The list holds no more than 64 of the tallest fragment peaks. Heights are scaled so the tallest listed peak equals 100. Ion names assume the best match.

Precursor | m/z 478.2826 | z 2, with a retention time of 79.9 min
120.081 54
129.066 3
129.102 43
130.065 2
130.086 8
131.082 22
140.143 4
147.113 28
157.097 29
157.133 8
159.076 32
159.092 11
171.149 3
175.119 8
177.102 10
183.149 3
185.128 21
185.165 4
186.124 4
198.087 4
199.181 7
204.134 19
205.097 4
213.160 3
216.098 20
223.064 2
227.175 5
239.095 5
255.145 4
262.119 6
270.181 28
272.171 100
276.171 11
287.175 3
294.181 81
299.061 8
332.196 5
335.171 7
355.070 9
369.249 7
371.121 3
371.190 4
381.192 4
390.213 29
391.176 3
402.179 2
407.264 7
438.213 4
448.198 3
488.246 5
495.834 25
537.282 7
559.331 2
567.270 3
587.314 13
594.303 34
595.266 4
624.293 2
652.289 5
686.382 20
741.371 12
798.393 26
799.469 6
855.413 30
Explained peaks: 175.119 is y1, 272.171 is y2, 488.246 is y4, 587.314 is y5, 686.382 is y6, 799.469 is y7, 157.097 is b1, 270.181 is b2, 369.249 is b3, 255.145 is y2-NH3, 129.102 is a1
ID: [Carbamyl]-IIVVTDPR - strong, 90%
Mods: carbamylation on the N-terminus; Formula: C42H74N12O13; Monoisotopic mass: 954.5498 Da; Precursor mass error: +0.9 ppm; Matched intensity: 30%; Bond coverage: 6 of 7; From protein: Small ribosomal subunit protein uS2 (RPS0, A0A0F7SN32); Position in protein: 123-130; Protein's organism: Phaffia rhodozyma; Residues the ladder does not order: T5-D6

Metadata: Sample origin: Phaffia rhodozyma. Conditions of this sample: strain: CBS 6938; genotype: wild type; material: cells; time: 12 h culture; extract: K-ε-GG ubiquitin remnant peptide enrichment. Peptides were generated by digestion with trypsin. The instrument was Q Exactive HF-X, and the fragmentation method was HCD.